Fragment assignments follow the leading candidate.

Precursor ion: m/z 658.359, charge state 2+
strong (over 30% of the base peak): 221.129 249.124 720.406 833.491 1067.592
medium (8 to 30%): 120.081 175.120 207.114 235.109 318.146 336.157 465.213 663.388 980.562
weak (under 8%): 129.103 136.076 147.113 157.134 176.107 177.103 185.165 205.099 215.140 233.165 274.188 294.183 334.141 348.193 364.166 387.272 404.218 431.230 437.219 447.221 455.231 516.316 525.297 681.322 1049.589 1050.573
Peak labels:
ion	m/z
y1 +R	175.12
y2 +V	274.19
y3 +I	387.27
y4 +E	516.32
y5 +F	663.39
y6 +G	720.41
y7 +L	833.49
y8 +F	980.56
y9 +S	1067.59
b2 +TF	249.12
b3 +S	336.16
y9-H2O	1049.59
y9-NH3	1050.57
y9-H2O^2+	525.30
b3-H2O	318.15
b4-H2O	465.21
a2	221.13
GF-CO internal	177.10
GF internal	205.10
FS-CO internal	207.11
FS internal	235.11
GFE internal	334.14
SFL internal	348.19
F immonium	120.08
Plausible peptides:
#1 TFSFLGFEIVR [firm]
PTMs: none
Chemical formula: C64H94N14O16
Calculated monoisotopic mass: 1314.6972 Da
Backbone bonds with an ion: 9 of 10
Observed mass: 1314.703 Da

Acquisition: The sample comes from Homo sapiens. The proteins underwent trypsin digestion. Precursor fragmentation: HCD.